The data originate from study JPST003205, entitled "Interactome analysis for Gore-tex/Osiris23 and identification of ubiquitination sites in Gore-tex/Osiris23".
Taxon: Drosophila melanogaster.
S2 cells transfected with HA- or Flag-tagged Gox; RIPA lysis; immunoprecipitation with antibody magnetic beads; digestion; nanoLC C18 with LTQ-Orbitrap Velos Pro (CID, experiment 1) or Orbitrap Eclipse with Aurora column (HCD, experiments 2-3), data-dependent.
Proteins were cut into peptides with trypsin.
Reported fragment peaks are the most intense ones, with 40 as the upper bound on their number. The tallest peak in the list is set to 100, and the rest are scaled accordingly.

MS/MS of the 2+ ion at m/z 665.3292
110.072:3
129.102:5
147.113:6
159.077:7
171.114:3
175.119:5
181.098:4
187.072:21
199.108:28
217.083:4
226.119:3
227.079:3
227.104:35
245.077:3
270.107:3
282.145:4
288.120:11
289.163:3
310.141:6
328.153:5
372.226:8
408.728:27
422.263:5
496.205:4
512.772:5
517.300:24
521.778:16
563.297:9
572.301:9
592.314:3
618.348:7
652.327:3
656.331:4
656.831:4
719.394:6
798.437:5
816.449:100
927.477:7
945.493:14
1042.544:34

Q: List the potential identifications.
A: GETPEPTTPSSVK
Certainty: 0.99

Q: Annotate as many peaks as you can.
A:
m/z 816.449: y8
m/z 227.104: int PE
m/z 1042.544: y10
m/z 199.108: int TP
m/z 408.728: y8^2
m/z 517.300: y5
m/z 187.072: b2
m/z 521.778: y10^2
m/z 945.493: y9
m/z 288.120: b3
m/z 563.297: y11-18^2
m/z 572.301: y11^2
m/z 618.348: y6
m/z 159.077: a2
m/z 927.477: y9-18
m/z 719.394: y7
m/z 147.113: y1
m/z 310.141: int ETP-18
m/z 129.102: y1-18
m/z 328.153: int ETP
m/z 512.772: y10-18^2
m/z 798.437: y8-18
m/z 181.098: int TP-18
m/z 656.831: precursor-18^2 isotope
m/z 496.205: b5-18
m/z 656.331: precursor-18^2
m/z 270.107: b3-18
m/z 171.114: int TP-28